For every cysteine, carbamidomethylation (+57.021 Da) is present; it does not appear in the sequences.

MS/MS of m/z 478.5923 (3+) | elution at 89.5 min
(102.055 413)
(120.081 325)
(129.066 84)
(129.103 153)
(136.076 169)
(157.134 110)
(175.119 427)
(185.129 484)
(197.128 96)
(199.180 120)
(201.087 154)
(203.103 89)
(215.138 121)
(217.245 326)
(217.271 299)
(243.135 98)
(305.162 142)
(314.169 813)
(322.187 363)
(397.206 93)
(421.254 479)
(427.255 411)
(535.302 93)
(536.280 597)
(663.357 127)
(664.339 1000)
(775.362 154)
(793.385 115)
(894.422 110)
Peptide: IAELITEGAN(deam)VFR
Reliability: 0.99
Mods: deamidation on N10 | Error: -0.8 ppm | Cleavages seen: 10 of 12 | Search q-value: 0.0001 | Precursor neutral mass: 1432.755 Da
Interpreted peaks:
Imm-E	102.055
Imm-F	120.081
internal GA	129.066
a2	157.134
y1	175.119
b2	185.129
internal IT-H2O	197.128
internal AE	201.087
internal IT	215.138
internal EL	243.135
y2-NH3	305.162
b3	314.169
y2	322.187
y3	421.254
b4	427.255
y4	536.280
y6	664.339
y7-H2O	775.362
y7	793.385
y8	894.422

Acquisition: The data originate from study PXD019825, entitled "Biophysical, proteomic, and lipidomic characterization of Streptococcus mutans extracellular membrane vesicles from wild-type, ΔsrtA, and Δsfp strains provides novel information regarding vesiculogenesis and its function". Organism: Streptococcus mutans serotype C. The sample: material: cytoplasmic membrane; medium: Terleckyj defined medium; genotype: srtA deletion. Protease used: trypsin. MS/MS acquired on Q Exactive HF.